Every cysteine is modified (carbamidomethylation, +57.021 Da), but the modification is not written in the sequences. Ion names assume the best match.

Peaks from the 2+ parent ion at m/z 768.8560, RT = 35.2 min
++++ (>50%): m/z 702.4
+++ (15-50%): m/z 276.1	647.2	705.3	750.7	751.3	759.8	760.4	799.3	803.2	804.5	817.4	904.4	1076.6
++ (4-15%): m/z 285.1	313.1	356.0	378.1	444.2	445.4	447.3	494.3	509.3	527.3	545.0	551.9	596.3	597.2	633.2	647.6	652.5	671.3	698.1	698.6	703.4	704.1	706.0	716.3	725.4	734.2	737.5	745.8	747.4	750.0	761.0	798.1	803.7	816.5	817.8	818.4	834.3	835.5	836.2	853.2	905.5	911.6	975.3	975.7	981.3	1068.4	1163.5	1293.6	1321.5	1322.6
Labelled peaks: 702.4 -> y6; 803.2 -> y7 +T; 904.4 -> y8 +T; 975.3 -> y9 +A; 1076.6 -> y10 +T; 1163.5 -> y11 +S; 1321.5 -> y13 +SA; 725.4 -> y14^2 +Q; 633.2 -> b7; 734.2 -> b8 +T; 835.5 -> b9 +T; 285.1 -> b3-H2O; 356.0 -> b4-H2O; 444.2 -> b5-NH3; 545.0 -> b6-NH3; 716.3 -> b8-H2O; 817.4 -> b9-H2O; 759.8 -> precursor-H2O^2; 703.4 -> y6+i; 905.5 -> y8+i
Candidate: SQSASTATTPDDSLR [99%]
Modified residues: none
Chemical formula: C60H101N19O28
Mass error: -5.8 ppm
Matched intensity: 40%
Bond coverage: 8 of 14
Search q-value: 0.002
Precursor neutral mass: 1535.697 Da
Stretches of unproven order: S3-A4, P10-R15

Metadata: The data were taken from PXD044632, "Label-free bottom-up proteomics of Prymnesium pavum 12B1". The sample was prepared from Prymnesium parvum. Sample details: strain: 12B1; material: lyophilized cell pellet; extract: tryptic peptides (urea/SDS lysate). Peptides were generated by digestion with trypsin. Setup: Orbitrap Fusion, CID. MS2 resolution: low (0.5 m/z tolerance).